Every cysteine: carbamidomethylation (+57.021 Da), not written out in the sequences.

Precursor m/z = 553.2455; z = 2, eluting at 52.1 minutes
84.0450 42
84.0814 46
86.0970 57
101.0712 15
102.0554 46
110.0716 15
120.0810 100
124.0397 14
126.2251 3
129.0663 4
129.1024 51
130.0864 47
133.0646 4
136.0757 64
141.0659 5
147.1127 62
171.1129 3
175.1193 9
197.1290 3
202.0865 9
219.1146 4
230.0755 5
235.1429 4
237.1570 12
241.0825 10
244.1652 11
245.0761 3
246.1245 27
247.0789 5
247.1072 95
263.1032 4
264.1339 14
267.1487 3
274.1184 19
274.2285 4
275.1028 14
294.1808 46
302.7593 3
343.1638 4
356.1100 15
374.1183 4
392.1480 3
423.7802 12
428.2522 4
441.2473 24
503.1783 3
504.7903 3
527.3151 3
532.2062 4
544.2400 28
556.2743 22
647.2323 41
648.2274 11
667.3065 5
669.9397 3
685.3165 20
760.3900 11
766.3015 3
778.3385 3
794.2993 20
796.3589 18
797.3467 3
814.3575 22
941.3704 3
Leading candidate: QYEEDFFK (99%)
Mods: none | Molecular formula: C52H68N10O17 | Monoisotopic mass: 1104.4764 Da | Mass error: +0.1 ppm | Cleavages seen: 6 of 7 | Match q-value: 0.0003 | Observed mass: 1104.476 Da
Ion assignments: 147.1127: y1 +K, 294.1808: y2 +F, 441.2473: y3 +F, 556.2743: y4 +D, 685.3165: y5 +E, 343.1638: y5^2+, 814.3575: y6 +E, 129.1024: y1-H2O, 130.0864: y1-NH3, 667.3065: y5-H2O, 274.1184: b2-H2O, 275.1028: b2-NH3, 532.2062: b4-H2O, 647.2323: b5-H2O, 794.2993: b6-H2O, 941.3704: b7-H2O, 101.0712: a1, 264.1339: a2, 544.2400: precursor-H2O^2+, 245.0761: internal-ED, 263.1032: internal-DF, 356.1100: internal-EED-H2O, 374.1183: internal-EED, 84.0450: immonium E-H2O, 84.0814: immonium K-NH3, 102.0554: immonium E, 120.0810: immonium F, 136.0757: immonium Y

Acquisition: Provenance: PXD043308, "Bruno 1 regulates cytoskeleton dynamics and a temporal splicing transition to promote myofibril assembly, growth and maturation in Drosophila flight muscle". This sample is of Drosophila melanogaster origin. Sample conditions: material: flight muscle. The digestion used trypsin. Instrument = Q Exactive HF; fragmentation = HCD.